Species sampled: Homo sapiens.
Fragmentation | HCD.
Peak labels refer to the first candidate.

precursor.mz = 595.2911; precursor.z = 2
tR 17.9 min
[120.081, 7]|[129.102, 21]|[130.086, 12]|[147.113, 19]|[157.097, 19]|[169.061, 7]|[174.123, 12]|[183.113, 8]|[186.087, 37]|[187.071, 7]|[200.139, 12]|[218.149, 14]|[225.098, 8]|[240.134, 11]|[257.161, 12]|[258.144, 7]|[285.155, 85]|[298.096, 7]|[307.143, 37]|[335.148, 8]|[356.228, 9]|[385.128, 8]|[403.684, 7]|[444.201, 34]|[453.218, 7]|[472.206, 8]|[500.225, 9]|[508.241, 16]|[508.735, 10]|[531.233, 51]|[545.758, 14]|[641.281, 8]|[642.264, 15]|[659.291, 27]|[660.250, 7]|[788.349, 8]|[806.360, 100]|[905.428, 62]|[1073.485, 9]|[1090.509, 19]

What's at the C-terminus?
Lysine, K.

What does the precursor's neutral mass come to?
Taking the proton mass 1.00728 off the m/z and then multiplying by 2 gives 1188.568 Da.

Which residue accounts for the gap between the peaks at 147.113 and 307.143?
The observed gap, 160.030, agrees with the residue mass of cysteine (C) with carbamidomethylation, 160.031.

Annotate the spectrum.
ion	m/z
imm(F)	120.081
a2	129.102
y1-NH3	130.086
y1	147.113
b2	157.097
int GQ	186.087
int SH	225.098
a3	257.161
b3	285.155
int HC[+57.0215]	298.096
y2	307.143
int SHC[+57.0215]	385.128
y6(2+)	403.684
y3	444.201
y7(2+)	453.218
int FQSH	500.225
y8-H2O(2+)	508.241
y8-NH3(2+)	508.735
y4	531.233
y9(2+)	545.758
y5-H2O	641.281
y5-NH3	642.264
y5	659.291
y6-H2O	788.349
y6	806.360
y7	905.428
y9-NH3	1073.485
y9	1090.509

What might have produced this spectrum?
#1 VGQVFQSHC[+57.0215]K - secure, 99%

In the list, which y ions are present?
y1, y2, y3, y4, y5, y6, y7 and y9.

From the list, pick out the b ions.
b2 and b3.

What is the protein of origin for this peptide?
Microsomal triglyceride transfer protein large subunit (MTTP, P55157), residues 290 to 299.

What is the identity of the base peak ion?
The peak at m/z 806.360 belongs to y6, i.e. the last 6 residues (FQSHCK), charge 1+.